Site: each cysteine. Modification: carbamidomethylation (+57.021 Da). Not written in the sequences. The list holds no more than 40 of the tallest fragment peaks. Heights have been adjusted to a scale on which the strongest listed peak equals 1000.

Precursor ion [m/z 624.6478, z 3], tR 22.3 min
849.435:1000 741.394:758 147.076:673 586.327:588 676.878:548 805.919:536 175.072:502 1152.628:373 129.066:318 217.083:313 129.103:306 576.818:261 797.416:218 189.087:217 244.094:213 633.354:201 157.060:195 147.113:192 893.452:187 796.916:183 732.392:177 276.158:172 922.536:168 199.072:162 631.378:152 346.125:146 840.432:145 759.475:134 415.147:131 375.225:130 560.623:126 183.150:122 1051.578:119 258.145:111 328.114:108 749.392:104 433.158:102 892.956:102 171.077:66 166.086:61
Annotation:
147.11 y1 +K
276.16 y2 +E
375.23 y3 +V
631.38 y5 +QK
759.48 y6 +K
922.54 y7 +Y
1051.58 y8 +E
1152.63 y9 +T
576.82 y9++
633.35 y10++ +I
676.88 y11++ +S
741.39 y12++ +E
805.92 y13++ +E
849.44 y14++ +S
892.96 y15++ +S
175.07 b2 +SS
129.10 y1-H2O
258.15 y2-H2O
732.39 y12-H2O++
796.92 y13-H2O++
840.43 y14-H2O++
157.06 b2-H2O
244.09 b3-H2O
147.08 a2
189.09 internal SE-CO
199.07 internal SE-H2O
217.08 internal SE
328.11 internal SEE-H2O
346.13 internal SEE
433.16 internal SSEE
797.42 y13-H2O++ isotope
893.45 y15++ isotope
Shortlist:
- SSSEESITEYKQKVEK (confident, 99%)
Modifications: none | Chemical formula: C79H130N20O32 | Calculated monoisotopic mass: 1870.9160 Da | Precursor mass error: +3.0 ppm | Explained intensity: 85% | Cleavages seen: 14 of 15 | Organism: Homo sapiens | Precursor neutral mass: 1870.922 Da | Residues the ladder does not order: Q12-K13

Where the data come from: Source species: Homo sapiens. The sample: material: breast milk. Method used for fragmentation: HCD.